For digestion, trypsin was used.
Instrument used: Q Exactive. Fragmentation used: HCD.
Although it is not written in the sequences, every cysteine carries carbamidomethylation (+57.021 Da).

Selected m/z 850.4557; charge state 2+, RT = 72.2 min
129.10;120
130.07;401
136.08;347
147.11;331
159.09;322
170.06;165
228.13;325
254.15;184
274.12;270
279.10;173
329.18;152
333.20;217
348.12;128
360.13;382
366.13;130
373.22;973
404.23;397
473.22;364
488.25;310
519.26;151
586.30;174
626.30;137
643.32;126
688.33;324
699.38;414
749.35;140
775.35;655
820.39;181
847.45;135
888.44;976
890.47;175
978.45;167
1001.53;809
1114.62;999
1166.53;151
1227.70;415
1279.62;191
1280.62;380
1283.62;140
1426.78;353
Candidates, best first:
* LCAQILLLSAEDPTR: 0.99
Theoretical neutral mass: 1698.8975 Da | Precursor error: -0.4 ppm | Bonds covered: 9 of 14 | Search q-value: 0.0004
Annotation: 373.22 y3+ | 488.25 y4+ | 688.33 y6+ | 775.35 y7+ | 888.44 y8+ | 1001.53 y9+ | 1114.62 y10+ | 1227.70 y11+ | 1426.78 y13+ | 274.12 b2+ | 473.22 b4+ | 586.30 b5+ | 699.38 b6+ | 360.13 internal CAQ